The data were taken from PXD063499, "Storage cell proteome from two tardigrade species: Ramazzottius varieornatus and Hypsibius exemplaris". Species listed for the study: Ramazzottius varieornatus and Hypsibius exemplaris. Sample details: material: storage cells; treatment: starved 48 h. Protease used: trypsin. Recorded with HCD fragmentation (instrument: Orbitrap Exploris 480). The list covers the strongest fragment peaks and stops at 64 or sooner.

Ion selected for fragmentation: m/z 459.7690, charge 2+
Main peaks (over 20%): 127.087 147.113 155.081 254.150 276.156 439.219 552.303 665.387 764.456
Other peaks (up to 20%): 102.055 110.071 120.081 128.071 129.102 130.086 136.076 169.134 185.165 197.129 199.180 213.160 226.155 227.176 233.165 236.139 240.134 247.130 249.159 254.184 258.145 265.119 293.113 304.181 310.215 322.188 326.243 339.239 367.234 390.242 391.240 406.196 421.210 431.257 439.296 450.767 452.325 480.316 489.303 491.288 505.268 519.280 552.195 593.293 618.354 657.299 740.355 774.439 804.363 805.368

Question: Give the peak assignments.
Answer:
immonium E: 102.055
a2: 127.087
y1-18: 129.102
y1-17: 130.086
immonium Y: 136.076
y1: 147.113
b2: 155.081
internal PV-28: 169.134
internal VI-28: 185.165
internal PV: 197.129
internal II-28: 199.180
internal VI: 213.160
a3: 226.155
internal II: 227.176
b3-18: 236.139
b3: 254.150
y2-18: 258.145
internal YE-28: 265.119
y2: 276.156
internal YE: 293.113
internal PVI: 310.215
internal VII: 326.243
a4: 339.239
b4: 367.234
internal IIY: 390.242
internal IYE: 406.196
y3-18: 421.210
y7(2+): 431.257
y3: 439.219
precursor-18(2+): 450.767
a5: 452.325
b5: 480.316
internal IIYE: 519.280
y4: 552.303
y5: 665.387
y6: 764.456

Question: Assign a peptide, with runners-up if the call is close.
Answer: GPVIIYEK - secure, 99%

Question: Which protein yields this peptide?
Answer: Large ribosomal subunit protein uL4 C-terminal domain-containing protein (RvY_09390-1, A0A1D1V998, Ramazzottius varieornatus), residues 208 to 215.